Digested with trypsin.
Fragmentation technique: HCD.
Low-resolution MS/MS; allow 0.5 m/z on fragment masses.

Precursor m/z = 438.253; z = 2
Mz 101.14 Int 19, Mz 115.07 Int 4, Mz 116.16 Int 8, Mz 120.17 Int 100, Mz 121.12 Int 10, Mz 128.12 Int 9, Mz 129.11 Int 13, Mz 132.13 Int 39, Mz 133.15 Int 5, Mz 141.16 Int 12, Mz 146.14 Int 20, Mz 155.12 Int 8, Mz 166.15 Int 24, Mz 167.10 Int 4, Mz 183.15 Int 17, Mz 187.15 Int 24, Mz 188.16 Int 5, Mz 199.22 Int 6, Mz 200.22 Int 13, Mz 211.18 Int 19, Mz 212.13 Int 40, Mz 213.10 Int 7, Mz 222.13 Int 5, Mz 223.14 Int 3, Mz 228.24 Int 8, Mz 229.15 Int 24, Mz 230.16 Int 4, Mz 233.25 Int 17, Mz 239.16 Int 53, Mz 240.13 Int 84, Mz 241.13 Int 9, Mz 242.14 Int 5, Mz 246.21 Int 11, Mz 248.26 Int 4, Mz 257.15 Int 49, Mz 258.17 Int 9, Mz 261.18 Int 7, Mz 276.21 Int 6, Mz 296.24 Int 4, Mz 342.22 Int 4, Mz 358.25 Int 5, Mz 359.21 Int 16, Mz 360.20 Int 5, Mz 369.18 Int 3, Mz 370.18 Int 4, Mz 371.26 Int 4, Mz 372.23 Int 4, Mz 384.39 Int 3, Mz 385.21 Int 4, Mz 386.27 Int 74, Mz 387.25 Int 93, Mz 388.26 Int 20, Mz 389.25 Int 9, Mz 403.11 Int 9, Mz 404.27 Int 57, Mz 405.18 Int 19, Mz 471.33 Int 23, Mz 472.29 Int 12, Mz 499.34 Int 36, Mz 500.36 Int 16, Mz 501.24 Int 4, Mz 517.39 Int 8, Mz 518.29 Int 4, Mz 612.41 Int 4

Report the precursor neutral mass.
Taking the proton mass 1.00728 off the m/z and then multiplying by 2 gives 874.491 Da.

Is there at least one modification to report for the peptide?
No.

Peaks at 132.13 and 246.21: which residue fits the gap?
Peak-to-peak difference 114.08; matches asparagine (N), residue mass 114.04.

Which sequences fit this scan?
  QQFLINL (near certain, 99%)

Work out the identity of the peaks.
101.14 -> a1, 120.17 -> Imm-F, 132.13 -> y1, 228.24 -> y2-H2O, 229.15 -> a2 or y2-NH3, 239.16 -> b2-H2O, 240.13 -> b2-NH3, 246.21 -> y2, 257.15 -> b2, 342.22 -> y3-NH3, 359.21 -> y3, 360.20 -> y3 iso1, 386.27 -> b3-H2O, 387.25 -> b3-NH3, 388.26 -> b3-NH3 iso1, 404.27 -> b3, 405.18 -> b3 iso1, 499.34 -> b4-H2O, 500.36 -> b4-H2O iso1, 517.39 -> b4, 518.29 -> b4 iso1, 612.41 -> b5-H2O

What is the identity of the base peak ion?
The peak at m/z 120.17 is the ion Imm-F, which here means the immonium ion of phenylalanine.